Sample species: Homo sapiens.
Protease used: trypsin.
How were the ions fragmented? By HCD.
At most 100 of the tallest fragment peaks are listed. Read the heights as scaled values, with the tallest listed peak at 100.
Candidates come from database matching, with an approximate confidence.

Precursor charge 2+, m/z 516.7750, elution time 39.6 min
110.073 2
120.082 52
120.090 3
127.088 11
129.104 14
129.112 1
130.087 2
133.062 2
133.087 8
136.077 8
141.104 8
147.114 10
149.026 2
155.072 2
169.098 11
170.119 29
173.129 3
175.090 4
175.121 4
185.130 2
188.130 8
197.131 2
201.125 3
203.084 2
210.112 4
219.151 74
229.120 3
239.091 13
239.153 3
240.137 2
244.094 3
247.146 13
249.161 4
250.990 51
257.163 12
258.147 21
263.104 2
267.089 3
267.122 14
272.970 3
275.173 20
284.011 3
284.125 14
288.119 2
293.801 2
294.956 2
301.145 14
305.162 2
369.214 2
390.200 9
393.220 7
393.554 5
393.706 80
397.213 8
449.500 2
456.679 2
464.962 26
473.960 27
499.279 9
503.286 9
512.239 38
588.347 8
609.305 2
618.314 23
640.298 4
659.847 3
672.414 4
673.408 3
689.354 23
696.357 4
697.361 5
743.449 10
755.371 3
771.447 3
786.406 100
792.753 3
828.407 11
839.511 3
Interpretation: VFPADIDQK, 0.99
PTMs: none
Elemental formula: C47H73N11O15
Precursor error: +6.5 ppm
Intensity explained: 62%
Cleavages seen: 7 of 8
Protein match: Calreticulin-3 (CALR3, Q96L12)
Residues: 112-120
Species: Homo sapiens
Residues whose order the peaks leave open: V1-F2
Annotated peaks: 147.11: y1 | 275.17: y2 | 390.20: y3 | 503.29: y4 | 618.31: y5 | 689.35: y6 | 786.41: y7 | 393.71: y7++ | 247.15: b2 | 129.10: y1-H2O | 130.09: y1-NH3 | 257.16: y2-H2O | 258.15: y2-NH3 | 301.15: y5-NH3++ | 219.15: a2 | 141.10: internal PA-CO | 169.10: internal PA | 201.13: internal DI-CO | 229.12: internal DI | 244.09: internal DQ | 284.13: internal PAD | 397.21: internal PADI | 512.24: internal PADID | 640.30: internal PADIDQ | 120.08: Imm-F